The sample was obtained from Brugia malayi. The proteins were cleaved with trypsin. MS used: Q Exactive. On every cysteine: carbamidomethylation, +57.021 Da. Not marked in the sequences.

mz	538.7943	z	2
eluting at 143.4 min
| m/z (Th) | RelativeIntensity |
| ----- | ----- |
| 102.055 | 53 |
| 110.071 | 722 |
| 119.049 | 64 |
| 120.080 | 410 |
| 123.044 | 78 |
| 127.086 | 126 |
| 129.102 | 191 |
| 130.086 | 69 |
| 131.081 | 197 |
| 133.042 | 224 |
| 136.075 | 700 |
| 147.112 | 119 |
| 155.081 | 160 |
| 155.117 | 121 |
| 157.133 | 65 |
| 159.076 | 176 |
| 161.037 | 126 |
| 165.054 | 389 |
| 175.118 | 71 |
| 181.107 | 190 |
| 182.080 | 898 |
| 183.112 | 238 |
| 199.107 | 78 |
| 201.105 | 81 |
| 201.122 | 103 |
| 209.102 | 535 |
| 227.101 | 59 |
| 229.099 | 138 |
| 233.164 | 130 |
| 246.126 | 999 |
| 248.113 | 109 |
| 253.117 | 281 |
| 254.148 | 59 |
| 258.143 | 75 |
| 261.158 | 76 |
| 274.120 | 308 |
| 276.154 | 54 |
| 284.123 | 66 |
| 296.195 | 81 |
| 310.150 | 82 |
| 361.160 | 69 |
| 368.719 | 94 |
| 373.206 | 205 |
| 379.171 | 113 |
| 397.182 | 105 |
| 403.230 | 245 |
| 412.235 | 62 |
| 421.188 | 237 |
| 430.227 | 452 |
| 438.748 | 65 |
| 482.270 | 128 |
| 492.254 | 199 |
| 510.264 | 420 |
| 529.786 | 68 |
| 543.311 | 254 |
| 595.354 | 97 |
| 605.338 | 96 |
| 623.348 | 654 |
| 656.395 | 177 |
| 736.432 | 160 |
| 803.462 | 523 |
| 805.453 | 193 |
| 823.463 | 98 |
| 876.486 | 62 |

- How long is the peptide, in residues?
  Number of residues: 9.

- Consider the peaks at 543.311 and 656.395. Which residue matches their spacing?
  The separation is 113.084, consistent with leucine or isoleucine (L/I) at residue mass 113.084.

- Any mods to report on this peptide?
  No, nothing to report.

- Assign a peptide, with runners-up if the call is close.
  * CLFIIGPEK	0.99

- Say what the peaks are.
  102.06 → immonium E
120.08 → immonium F
129.10 → y1-H2O
130.09 → y1-NH3
133.04 → a1
147.11 → y1
246.13 → a2
258.14 → y2-H2O
274.12 → b2
276.15 → y2
284.12 → int. GPE
373.21 → y3
421.19 → b3
430.23 → y4
529.79 → p-H2O²⁺
543.31 → y5
656.40 → y6
803.46 → y7
Another precursor seems to contribute: HATSLLLSAY (2+), giving y1 182.08, b2 209.10, y2 253.12, b3 310.15, b4 397.18, b5 510.26, b6 623.35, b7 736.43, b8 823.46